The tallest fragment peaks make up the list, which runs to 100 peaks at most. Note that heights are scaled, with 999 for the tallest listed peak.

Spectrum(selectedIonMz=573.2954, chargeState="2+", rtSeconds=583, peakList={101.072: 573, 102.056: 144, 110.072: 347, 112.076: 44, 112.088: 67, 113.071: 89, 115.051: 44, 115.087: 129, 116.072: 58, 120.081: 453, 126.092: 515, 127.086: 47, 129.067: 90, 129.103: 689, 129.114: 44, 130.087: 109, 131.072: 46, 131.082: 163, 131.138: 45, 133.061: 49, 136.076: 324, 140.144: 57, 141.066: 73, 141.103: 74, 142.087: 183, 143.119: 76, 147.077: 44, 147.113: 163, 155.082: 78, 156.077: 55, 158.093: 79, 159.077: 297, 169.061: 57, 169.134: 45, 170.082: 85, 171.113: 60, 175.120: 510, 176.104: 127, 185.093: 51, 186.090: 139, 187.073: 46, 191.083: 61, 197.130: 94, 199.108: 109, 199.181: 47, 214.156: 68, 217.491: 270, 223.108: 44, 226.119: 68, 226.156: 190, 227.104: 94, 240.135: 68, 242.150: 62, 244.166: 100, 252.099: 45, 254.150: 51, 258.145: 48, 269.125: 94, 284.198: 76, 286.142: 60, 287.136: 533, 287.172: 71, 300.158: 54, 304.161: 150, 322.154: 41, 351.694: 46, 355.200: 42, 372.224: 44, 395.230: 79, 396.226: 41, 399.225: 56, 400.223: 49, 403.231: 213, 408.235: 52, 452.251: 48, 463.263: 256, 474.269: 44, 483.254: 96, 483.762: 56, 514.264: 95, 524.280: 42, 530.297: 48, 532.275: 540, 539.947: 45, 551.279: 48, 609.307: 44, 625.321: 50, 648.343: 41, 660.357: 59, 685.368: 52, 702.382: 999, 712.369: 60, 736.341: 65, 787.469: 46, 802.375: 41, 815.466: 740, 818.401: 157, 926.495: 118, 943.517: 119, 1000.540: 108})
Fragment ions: 175.12 = y1 +R, 304.16 = y2 +E, 403.23 = y3 +V, 532.28 = y4 +E, 159.08 = b2 +TG, 287.14 = b3 +Q, 400.22 = b4 +I, 158.09 = y1-17, 514.26 = y4-18, 141.07 = b2-18, 269.13 = b3-18, 131.08 = a2, 372.22 = a4, 101.07 = Imm-Q, 102.06 = Imm-E, 112.09 = Imm-R-17, 129.11 = Imm-R
Match: TGQIK(mal)EVER
Est. probability: 99%
PTMs: malonylation on K5
Molecular formula: C47H80N14O19
Calculated mass: 1144.5724 Da
Share of listed intensity explained: 27%
Bond coverage: 7 of 8
Observed mass: 1144.576 Da
Residues the ladder does not order: T1-G2

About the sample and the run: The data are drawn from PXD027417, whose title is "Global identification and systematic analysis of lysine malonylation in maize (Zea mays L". Sample source (organism): Zea mays. Qualitative survey of lysine malonylation in maize young leaves. Leaf protein pooled from three plants was digested, fractionated and enriched with an anti-malonyllysine antibody, then analysed by LC-MS/MS to map malonylation sites; there is no comparison between conditions. Urea extraction of leaf protein, TCA precipitation, trypsin digestion, high-pH reversed-phase fractionation, anti-malonyllysine antibody enrichment; EASY-nLC 1000 nanoLC with Q Exactive Plus, data-dependent MS/MS. Conditions of this sample: strain: Qingnong-11; material: young leaves; time: four-leaf stage; setting: greenhouse, 25 °C; extract: anti-malonyllysine antibody enrichment of tryptic peptides. The enzyme used for digestion was trypsin. Fragment spectra were generated by HCD and measured on Q Exactive Plus.